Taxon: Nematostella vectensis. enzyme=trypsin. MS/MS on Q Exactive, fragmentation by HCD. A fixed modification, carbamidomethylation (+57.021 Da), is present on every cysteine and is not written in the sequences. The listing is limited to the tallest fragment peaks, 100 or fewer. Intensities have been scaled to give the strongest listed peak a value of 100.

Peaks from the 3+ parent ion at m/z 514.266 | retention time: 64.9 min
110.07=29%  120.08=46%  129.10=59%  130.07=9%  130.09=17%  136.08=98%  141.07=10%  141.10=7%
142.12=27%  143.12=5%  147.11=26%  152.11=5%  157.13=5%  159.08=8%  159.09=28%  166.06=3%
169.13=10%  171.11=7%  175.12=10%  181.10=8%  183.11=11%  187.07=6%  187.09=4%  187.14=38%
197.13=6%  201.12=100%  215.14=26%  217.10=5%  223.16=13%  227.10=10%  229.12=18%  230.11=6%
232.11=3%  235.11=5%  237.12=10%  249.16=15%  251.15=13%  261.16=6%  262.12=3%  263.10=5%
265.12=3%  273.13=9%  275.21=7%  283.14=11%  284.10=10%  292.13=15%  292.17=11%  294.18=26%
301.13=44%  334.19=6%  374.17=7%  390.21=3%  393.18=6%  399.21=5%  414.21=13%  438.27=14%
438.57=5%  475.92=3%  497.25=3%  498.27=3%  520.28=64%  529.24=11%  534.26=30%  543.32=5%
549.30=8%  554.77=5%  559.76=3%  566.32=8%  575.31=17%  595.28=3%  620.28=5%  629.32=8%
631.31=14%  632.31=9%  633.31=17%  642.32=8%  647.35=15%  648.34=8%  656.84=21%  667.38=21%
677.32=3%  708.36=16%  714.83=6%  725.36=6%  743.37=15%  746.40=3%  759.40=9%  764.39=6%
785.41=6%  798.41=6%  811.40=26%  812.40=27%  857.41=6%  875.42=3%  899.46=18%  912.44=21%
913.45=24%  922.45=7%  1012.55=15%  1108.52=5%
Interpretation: DLYHITMTQYKK, 99%
Modified residues: none
Calculated monoisotopic mass: 1539.7755 Da
Intensity explained: 40%
Cleavages seen: 11 of 11
Residues the ladder does not order: none
Fragment ions:
  147.11 y(1)
  275.21 y(2)
  438.27 y(3)
  566.32 y(4)
  667.38 y(5)
  334.19 y(5)++
  798.41 y(6)
  899.46 y(7)
  1012.55 y(8)
  575.31 y(9)++
  656.84 y(10)++
  475.92 y(11)+++
  229.12 b(2)
  529.24 b(4)
  642.32 b(5)
  743.37 b(6)
  129.10 y(1)-H2O
  130.09 y(1)-NH3
  549.30 y(4)-NH3
  498.27 y(8)-NH3++
  648.34 y(10)-NH3++
  374.17 b(3)-H2O
  725.36 b(6)-H2O
  201.12 a(2)
  393.18 int. TQY
  414.21 int. LYH
  110.07 imm H
  136.08 imm Y